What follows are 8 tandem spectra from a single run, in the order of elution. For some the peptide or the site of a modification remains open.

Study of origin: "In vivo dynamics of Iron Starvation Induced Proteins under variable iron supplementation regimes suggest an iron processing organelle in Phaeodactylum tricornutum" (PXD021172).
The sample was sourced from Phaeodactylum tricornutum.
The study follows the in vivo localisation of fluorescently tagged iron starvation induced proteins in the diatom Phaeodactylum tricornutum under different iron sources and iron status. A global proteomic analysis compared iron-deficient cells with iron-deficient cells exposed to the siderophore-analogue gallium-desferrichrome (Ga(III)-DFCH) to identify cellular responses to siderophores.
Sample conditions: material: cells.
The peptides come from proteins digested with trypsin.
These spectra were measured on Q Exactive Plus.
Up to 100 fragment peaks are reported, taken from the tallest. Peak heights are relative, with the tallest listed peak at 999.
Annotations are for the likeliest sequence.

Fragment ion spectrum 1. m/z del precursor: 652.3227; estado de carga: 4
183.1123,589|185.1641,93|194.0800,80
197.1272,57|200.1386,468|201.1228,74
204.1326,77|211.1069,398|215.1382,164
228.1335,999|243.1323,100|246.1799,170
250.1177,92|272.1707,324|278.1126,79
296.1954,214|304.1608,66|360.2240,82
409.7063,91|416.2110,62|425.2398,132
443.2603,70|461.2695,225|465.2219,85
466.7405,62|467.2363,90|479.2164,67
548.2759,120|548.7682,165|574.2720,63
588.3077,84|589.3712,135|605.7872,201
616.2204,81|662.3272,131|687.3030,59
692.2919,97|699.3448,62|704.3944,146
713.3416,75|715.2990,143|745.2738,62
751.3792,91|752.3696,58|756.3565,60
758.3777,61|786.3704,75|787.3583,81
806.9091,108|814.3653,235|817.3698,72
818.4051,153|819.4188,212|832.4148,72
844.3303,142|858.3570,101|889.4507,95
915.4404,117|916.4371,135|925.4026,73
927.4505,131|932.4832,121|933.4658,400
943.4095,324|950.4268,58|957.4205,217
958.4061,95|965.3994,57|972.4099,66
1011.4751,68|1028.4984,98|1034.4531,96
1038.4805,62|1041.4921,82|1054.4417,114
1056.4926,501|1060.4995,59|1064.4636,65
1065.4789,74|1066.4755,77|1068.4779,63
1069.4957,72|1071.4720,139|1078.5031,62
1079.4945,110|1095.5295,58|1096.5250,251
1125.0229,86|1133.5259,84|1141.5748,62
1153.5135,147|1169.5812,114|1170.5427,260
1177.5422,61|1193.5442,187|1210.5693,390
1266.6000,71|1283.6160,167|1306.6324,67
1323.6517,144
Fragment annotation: [(246.1799, "y2"), (360.2240, "y3"), (461.2695, "y4"), (589.3712, "y5"), (197.1272, "y5+++"), (704.3944, "y6"), (819.4188, "y7"), (933.4658, "y8"), (467.2363, "y8++"), (1096.5250, "y9"), (548.7682, "y9++"), (1210.5693, "y10"), (605.7872, "y10++"), (1323.6517, "y11"), (662.3272, "y11++"), (1133.5259, "y19++"), (228.1335, "b2"), (814.3653, "b7"), (1283.6160, "b11"), (443.2603, "y4-H2O"), (915.4404, "y8-H2O"), (916.4371, "y8-NH3"), (1078.5031, "y9-H2O"), (1079.4945, "y9-NH3"), (1193.5442, "y10-NH3"), (1306.6324, "y11-NH3"), (1060.4995, "y18-NH3++"), (1125.0229, "y19-NH3++"), (211.1069, "b2-NH3"), (1068.4779, "b9-NH3"), (1266.6000, "b11-NH3"), (200.1386, "a2"), (215.1382, "int LE-CO"), (243.1323, "int LE"), (250.1177, "int NY-CO"), (278.1126, "int NY")]
First choice: LNLEDNDRDVVINYNN[Deamidated]DKTNVK (98%)
Calculated monoisotopic mass: 2605.2620 Da; Share of listed intensity explained: 47%; Measured neutral mass: 2605.262 Da

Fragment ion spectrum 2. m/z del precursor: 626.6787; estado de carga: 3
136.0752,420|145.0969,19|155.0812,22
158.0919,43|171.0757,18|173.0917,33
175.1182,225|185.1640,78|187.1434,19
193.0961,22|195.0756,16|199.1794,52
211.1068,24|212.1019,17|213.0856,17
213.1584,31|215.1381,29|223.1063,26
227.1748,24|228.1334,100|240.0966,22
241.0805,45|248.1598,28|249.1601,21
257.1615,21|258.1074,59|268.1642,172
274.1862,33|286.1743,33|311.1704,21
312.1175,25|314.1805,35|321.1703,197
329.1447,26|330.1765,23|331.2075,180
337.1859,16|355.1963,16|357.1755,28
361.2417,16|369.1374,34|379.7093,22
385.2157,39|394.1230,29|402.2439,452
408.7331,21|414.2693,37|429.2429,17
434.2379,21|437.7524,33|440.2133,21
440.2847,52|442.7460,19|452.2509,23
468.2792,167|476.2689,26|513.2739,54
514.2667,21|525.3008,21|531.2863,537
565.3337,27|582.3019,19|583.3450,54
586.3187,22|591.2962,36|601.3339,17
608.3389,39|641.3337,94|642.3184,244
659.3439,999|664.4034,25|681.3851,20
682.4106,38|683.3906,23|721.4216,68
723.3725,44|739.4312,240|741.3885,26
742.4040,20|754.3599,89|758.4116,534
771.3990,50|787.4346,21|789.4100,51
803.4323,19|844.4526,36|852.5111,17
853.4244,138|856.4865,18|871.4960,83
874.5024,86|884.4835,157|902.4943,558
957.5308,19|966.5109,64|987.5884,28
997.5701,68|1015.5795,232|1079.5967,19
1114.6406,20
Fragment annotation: [(175.1182, "y1"), (274.1862, "y2"), (331.2075, "y3"), (402.2439, "y4"), (531.2863, "y5"), (659.3439, "y6"), (330.1765, "y6++"), (758.4116, "y7"), (379.7093, "y7++"), (871.4960, "y8"), (787.4346, "b7"), (844.4526, "b8"), (158.0919, "y1-NH3"), (257.1615, "y2-NH3"), (314.1805, "y3-NH3"), (385.2157, "y4-NH3"), (513.2739, "y5-H2O"), (641.3337, "y6-H2O"), (642.3184, "y6-NH3"), (321.1703, "y6-H2O++"), (741.3885, "y7-NH3"), (525.3008, "b5-CH4SO"), (185.1640, "int LV-CO"), (213.1584, "int LV"), (228.1334, "int VQ"), (240.0966, "int QE-H2O"), (258.1074, "int QE"), (329.1447, "int QEA"), (357.1755, "int VQE"), (136.0752, "Imm-Y")]
First choice: [Carbamidomethyl]-ISM[Oxidation]LAVVGYLVQEAGVR (55%) or something else (45%)
Measured neutral mass: 1877.014 Da

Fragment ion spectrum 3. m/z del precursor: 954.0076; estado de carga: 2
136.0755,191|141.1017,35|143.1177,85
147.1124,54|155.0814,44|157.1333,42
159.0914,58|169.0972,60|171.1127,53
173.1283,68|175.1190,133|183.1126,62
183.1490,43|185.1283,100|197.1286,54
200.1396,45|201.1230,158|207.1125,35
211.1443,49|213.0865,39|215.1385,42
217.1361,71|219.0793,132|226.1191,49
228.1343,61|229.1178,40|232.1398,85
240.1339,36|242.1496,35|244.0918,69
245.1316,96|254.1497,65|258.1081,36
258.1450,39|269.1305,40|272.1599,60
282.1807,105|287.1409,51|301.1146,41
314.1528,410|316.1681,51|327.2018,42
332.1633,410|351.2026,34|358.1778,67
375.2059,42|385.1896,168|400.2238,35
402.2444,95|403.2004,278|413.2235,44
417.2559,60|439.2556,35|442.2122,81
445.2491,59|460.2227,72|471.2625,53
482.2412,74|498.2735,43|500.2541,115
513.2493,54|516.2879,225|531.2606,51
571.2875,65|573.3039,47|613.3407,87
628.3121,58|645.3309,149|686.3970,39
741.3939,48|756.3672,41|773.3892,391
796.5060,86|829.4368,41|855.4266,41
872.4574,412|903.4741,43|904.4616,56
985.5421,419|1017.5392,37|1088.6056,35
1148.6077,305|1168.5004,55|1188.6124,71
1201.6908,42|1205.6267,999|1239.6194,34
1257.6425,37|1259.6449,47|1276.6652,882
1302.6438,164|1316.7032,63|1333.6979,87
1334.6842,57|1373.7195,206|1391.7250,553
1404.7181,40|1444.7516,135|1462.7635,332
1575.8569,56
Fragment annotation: -
First choice: no confident match
Measured neutral mass: 1906.001 Da

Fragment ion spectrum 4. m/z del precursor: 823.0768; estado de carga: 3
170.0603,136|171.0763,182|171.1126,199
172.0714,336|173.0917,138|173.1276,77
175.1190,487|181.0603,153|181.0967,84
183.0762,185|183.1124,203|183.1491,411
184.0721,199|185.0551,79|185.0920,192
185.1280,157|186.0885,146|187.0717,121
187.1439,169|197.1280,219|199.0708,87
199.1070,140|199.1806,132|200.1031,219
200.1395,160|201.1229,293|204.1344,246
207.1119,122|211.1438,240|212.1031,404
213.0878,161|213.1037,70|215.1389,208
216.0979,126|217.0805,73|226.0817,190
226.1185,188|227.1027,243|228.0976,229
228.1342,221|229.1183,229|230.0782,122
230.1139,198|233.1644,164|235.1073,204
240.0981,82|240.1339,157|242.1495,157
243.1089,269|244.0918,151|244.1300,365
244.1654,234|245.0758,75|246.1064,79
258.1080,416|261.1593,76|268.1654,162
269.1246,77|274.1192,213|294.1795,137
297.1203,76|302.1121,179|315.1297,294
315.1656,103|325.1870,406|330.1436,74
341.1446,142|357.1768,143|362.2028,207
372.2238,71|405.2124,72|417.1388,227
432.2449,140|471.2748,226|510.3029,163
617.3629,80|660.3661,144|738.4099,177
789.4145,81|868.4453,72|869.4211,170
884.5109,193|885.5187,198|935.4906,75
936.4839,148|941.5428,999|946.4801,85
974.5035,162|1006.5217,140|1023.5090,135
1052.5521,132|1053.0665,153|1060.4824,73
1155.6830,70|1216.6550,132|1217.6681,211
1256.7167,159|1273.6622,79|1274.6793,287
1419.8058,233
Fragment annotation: [(204.1344, "y2"), (432.2449, "y4"), (617.3629, "y5"), (941.5428, "y8"), (471.2748, "y8++"), (1155.6830, "y10"), (1256.7167, "y11"), (246.1064, "b3"), (315.1656, "y3-H2O"), (228.0976, "b3-H2O"), (315.1297, "b4-H2O")]
First choice: SGTSWDDWLYTTLPNLK[Carbamidomethyl]VEGK (40%) or something else (60%)
Measured neutral mass: 2466.209 Da

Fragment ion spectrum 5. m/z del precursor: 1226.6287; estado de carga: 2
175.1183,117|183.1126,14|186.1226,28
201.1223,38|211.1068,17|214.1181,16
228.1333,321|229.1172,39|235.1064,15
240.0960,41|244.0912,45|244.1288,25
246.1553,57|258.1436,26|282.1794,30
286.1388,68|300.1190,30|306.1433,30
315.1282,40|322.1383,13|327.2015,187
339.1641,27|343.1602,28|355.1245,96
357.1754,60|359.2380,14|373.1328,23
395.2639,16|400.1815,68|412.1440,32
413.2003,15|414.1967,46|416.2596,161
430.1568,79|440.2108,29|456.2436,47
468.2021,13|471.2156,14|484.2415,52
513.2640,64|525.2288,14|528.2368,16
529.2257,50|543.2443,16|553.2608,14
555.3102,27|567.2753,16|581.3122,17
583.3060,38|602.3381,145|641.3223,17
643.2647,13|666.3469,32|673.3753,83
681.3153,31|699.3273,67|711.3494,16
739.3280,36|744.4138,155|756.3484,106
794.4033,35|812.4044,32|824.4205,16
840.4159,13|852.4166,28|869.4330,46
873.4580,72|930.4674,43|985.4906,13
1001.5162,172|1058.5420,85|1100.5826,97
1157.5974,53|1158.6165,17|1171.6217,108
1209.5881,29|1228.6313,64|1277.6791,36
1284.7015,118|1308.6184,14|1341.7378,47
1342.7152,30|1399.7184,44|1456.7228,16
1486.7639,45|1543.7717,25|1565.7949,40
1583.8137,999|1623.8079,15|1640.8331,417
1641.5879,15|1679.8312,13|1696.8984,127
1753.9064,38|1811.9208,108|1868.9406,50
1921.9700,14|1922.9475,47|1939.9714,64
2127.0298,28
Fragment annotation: [(175.1183, "y1"), (246.1553, "y2"), (359.2380, "y3"), (416.2596, "y4"), (602.3381, "y5"), (673.3753, "y6"), (744.4138, "y7"), (873.4580, "y8"), (1001.5162, "y9"), (1100.5826, "y10"), (1171.6217, "y11"), (1284.7015, "y12"), (1399.7184, "y13"), (1486.7639, "y14"), (1583.8137, "y15"), (1696.8984, "y16"), (1811.9208, "y17"), (1939.9714, "y18"), (228.1333, "b2"), (327.2015, "b3"), (513.2640, "b4"), (641.3223, "b5"), (756.3484, "b6"), (869.4330, "b7"), (1565.7949, "y15-H2O"), (1921.9700, "y18-H2O"), (1922.9475, "y18-NH3"), (211.1068, "b2-NH3"), (739.3280, "b6-NH3"), (186.1226, "int NV-CO"), (201.1223, "int DL-CO"), (214.1181, "int NV"), (229.1172, "int DL"), (244.0912, "int QD"), (258.1436, "int VE[Carbamidomethyl]-CO"), (286.1388, "int VE[Carbamidomethyl]"), (300.1190, "int PSD"), (315.1282, "int E[Carbamidomethyl]Q"), (357.1754, "int QDL"), (400.1815, "int NVE[Carbamidomethyl]"), (412.1440, "int E[Carbamidomethyl]QD-H2O"), (413.2003, "int DLPS"), (414.1967, "int VE[Carbamidomethyl]Q"), (430.1568, "int E[Carbamidomethyl]QD"), (484.2415, "int PSDLA"), (528.2368, "int NVE[Carbamidomethyl]Q"), (529.2257, "int VE[Carbamidomethyl]QD"), (583.3060, "int PSDLAV")]
First choice: INVE[Carbamidomethyl]QDLPSDLAVQEAAWGLAR (90%)
Calculated monoisotopic mass: 2451.2394 Da; Share of listed intensity explained: 70%; Measured neutral mass: 2451.243 Da

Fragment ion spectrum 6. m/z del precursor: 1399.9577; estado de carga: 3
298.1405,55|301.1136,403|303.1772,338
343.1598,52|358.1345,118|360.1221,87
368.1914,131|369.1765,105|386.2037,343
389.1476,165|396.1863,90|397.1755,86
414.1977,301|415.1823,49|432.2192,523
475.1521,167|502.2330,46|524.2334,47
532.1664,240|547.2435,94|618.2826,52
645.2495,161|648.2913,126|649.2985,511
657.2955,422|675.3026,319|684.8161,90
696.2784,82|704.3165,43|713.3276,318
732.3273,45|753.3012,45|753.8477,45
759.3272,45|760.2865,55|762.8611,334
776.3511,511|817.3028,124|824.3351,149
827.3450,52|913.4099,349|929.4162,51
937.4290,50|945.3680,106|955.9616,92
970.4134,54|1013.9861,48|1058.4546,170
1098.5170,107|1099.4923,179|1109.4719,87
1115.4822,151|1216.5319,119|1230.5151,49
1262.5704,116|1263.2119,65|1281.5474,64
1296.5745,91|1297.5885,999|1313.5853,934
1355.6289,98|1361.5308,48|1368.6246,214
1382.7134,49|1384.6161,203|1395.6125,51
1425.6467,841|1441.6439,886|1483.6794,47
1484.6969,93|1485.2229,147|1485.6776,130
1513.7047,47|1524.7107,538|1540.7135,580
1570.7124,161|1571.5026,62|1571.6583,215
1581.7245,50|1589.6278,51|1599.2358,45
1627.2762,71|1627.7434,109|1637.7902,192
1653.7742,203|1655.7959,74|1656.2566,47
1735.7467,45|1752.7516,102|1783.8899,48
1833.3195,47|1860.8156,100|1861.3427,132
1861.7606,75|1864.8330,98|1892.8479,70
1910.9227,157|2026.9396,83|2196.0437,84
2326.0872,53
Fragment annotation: -
First choice: unidentified
Measured neutral mass: 4196.851 Da

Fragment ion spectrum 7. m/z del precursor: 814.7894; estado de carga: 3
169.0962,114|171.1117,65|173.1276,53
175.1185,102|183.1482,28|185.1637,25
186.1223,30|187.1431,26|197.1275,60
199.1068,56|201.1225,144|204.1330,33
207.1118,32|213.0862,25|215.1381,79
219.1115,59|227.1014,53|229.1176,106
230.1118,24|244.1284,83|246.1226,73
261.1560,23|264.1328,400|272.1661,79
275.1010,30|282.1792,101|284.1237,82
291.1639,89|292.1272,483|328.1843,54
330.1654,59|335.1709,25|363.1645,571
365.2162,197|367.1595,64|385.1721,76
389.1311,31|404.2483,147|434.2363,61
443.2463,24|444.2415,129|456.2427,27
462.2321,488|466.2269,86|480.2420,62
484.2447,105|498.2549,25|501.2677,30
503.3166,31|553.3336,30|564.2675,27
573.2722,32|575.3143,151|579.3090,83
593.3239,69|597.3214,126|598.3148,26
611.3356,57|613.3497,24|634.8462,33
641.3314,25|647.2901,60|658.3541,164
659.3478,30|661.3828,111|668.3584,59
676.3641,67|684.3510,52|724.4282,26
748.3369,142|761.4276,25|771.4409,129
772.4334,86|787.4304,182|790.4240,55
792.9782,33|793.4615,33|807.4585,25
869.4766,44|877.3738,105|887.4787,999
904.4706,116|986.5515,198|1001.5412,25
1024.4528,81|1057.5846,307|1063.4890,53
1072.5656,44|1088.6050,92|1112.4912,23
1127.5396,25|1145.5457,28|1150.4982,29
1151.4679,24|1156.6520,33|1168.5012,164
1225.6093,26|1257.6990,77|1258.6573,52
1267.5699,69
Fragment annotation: [(204.1330, "y2"), (291.1639, "y3"), (404.2483, "y4"), (503.3166, "y5"), (661.3828, "y7"), (790.4240, "y8"), (887.4787, "y9"), (444.2415, "y9++"), (986.5515, "y10"), (1057.5846, "y11"), (1156.6520, "y12"), (1257.6990, "y13"), (292.1272, "b2"), (363.1645, "b3"), (462.2321, "b4"), (575.3143, "b5"), (676.3641, "b6"), (904.4706, "b8"), (1072.5656, "b10"), (186.1223, "y2-H2O"), (869.4766, "y9-H2O"), (761.4276, "y16-NH3++"), (658.3541, "b6-H2O"), (771.4409, "b7-H2O"), (264.1328, "a2"), (335.1709, "a3"), (434.2363, "a4"), (169.0962, "int PA"), (171.1117, "int AV"), (173.1276, "int TV-CO"), (187.1431, "int LT-CO"), (197.1275, "int VP"), (199.1068, "int PE-CO"), (201.1225, "int TV"), (213.0862, "int DP"), (215.1381, "int LT"), (219.1115, "int FA"), (227.1014, "int PE"), (229.1176, "int LD"), (282.1792, "int PAL"), (284.1237, "int DPA"), (330.1654, "int TLD"), (385.1721, "int PEGT"), (443.2463, "int LTLD"), (553.3336, "int PALTVA"), (597.3214, "int PEGTVI")]
First choice: [Carbamidomethyl]-SFAVLTLDPALTVAVPEGTVISGK (75%) or something else (25%)
Measured neutral mass: 2441.346 Da

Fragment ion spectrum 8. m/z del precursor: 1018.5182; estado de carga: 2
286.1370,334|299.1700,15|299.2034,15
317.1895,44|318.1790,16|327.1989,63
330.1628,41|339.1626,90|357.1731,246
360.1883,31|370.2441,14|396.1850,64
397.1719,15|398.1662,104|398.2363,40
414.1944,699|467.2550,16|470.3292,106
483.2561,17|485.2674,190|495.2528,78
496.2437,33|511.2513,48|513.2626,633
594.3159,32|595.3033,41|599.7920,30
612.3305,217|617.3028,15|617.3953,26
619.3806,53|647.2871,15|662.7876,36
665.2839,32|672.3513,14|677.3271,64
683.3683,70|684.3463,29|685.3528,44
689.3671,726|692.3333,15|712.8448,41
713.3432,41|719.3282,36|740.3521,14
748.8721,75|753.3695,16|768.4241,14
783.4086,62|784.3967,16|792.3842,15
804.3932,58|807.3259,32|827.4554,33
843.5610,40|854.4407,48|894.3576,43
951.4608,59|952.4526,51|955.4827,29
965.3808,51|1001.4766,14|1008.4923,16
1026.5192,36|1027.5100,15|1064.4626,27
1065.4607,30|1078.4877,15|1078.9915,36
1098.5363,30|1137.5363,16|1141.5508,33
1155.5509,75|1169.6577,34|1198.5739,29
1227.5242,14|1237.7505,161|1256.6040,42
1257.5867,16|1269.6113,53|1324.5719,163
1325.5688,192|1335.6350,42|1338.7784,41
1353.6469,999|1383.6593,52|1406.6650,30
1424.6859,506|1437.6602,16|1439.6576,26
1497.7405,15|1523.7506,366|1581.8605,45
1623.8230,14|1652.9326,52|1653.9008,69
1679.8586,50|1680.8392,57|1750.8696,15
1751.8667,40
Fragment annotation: [(317.1895, "y3"), (689.3671, "y7"), (804.3932, "y8"), (951.4608, "y9"), (1098.5363, "y10"), (1155.5509, "y11"), (1256.6040, "y12"), (1353.6469, "y13"), (677.3271, "y13++"), (1424.6859, "y14"), (712.8448, "y14++"), (1523.7506, "y15"), (1750.8696, "y18"), (286.1370, "b2"), (357.1731, "b3"), (414.1944, "b4"), (513.2626, "b5"), (612.3305, "b6"), (683.3683, "b7"), (1137.5363, "y11-H2O"), (1335.6350, "y13-H2O"), (1406.6650, "y14-H2O"), (753.3695, "y15-H2O++"), (339.1626, "b3-H2O"), (396.1850, "b4-H2O"), (495.2528, "b5-H2O"), (594.3159, "b6-H2O"), (485.2674, "a5"), (327.1989, "int AGVV"), (665.2839, "int PTGFFD"), (713.3432, "y14++ isotope")]
First choice: [Carbamidomethyl]-DLAGVVAPTGFFDPAGFAAR (65%) or D[Carbamidomethyl]LAGVVAPTGFFDPAGFAAR (10%) or something else (25%)
Measured neutral mass: 2035.022 Da